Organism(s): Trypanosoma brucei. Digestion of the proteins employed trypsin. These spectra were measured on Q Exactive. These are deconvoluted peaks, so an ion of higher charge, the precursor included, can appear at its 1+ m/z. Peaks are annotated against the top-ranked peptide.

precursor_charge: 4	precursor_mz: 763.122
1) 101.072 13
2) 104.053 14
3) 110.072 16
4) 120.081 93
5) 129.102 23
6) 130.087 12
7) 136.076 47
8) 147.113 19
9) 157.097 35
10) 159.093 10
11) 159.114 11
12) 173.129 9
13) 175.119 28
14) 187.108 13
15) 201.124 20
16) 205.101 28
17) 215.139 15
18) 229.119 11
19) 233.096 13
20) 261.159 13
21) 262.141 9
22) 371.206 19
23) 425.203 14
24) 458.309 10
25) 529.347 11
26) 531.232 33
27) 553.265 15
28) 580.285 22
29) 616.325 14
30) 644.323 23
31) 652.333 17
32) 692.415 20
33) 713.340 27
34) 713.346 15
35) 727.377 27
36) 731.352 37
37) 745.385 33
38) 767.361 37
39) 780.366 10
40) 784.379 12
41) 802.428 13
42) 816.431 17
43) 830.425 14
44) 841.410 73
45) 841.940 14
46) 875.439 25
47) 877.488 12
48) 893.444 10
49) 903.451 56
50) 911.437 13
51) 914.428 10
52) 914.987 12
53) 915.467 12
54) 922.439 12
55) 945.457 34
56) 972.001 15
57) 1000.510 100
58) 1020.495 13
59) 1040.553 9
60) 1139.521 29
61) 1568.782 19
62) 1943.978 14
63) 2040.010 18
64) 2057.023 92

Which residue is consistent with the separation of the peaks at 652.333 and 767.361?
The gap is 115.028, which matches aspartate (D), residue mass 115.027.

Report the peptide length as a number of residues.
Residues: 27.

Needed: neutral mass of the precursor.
Mass (neutral) 3048.459 Da, computed as (m/z − 1.00728) × 4.

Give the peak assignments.
147.113 [y1]; 262.141 [y2]; 425.203 [y3]; 553.265 [y4]; 652.333 [y5]; 767.361 [y6]; 914.428 [y7]; 371.206 [b3]; 531.232 [b4]; 644.323 [b5]; 731.352 [b6]; 830.425 [b7]; 945.457 [b8]; 129.102 [y1-H2O]; 130.087 [y1-NH3]; 893.444 [y16-NH3++]; 713.340 [b6-H2O]; 616.325 [a5]; 802.428 [a7]; 101.072 [immonium Q]; 110.072 [immonium H]; 120.081 [immonium F]; 136.076 [immonium Y]

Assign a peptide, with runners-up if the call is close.
RVDC[Carbamidomethyl]ISVDNTSVGPHALVNTFDVQYDK
Certainty: secure
Other contenders: none